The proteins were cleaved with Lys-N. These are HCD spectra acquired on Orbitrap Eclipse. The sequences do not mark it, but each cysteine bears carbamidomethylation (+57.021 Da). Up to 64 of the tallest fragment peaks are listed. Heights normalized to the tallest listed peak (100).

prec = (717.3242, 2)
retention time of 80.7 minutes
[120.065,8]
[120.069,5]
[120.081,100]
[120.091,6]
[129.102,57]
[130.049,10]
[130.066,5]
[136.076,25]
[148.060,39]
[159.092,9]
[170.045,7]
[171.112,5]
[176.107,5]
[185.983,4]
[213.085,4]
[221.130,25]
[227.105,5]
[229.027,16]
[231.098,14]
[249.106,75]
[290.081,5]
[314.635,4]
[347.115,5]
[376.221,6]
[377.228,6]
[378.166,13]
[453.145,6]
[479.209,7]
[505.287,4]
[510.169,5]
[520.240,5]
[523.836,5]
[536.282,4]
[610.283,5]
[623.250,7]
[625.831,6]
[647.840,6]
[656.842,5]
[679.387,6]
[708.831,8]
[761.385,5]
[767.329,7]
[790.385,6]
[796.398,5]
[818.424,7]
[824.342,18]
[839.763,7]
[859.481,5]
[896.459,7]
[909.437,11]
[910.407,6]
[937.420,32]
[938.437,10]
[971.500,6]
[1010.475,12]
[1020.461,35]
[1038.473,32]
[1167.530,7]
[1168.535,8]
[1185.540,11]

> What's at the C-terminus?
It is glutamate (E).

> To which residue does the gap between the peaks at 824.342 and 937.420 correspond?
Gap: 113.078 | Match: leucine or isoleucine (L/I) | Residue mass: 113.084

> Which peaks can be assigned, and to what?
148.060 [y(1)], 249.106 [y(2)], 767.329 [b(5)], 824.342 [b(6)], 937.420 [b(7)], 1038.473 [b(8)], 1185.540 [b(9)], 130.049 [y(1)-H2O], 231.098 [y(2)-H2O], 378.166 [y(3)-H2O], 479.209 [y(4)-H2O], 1020.461 [b(8)-H2O], 1167.530 [b(9)-H2O], 1168.535 [b(9)-NH3], 1010.475 [a(8)], 171.112 [GL internal], 290.081 [CE internal], 347.115 [WC internal], 453.145 [CEY internal], 510.169 [CEYG internal], 120.081 [Imm-F], 136.076 [Imm-Y], 159.092 [Imm-W]

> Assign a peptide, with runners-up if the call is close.
* KWCEYGLTFTE 99%

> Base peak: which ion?
The peak at m/z 120.081 is assigned to Imm-F, which represents the immonium ion of phenylalanine.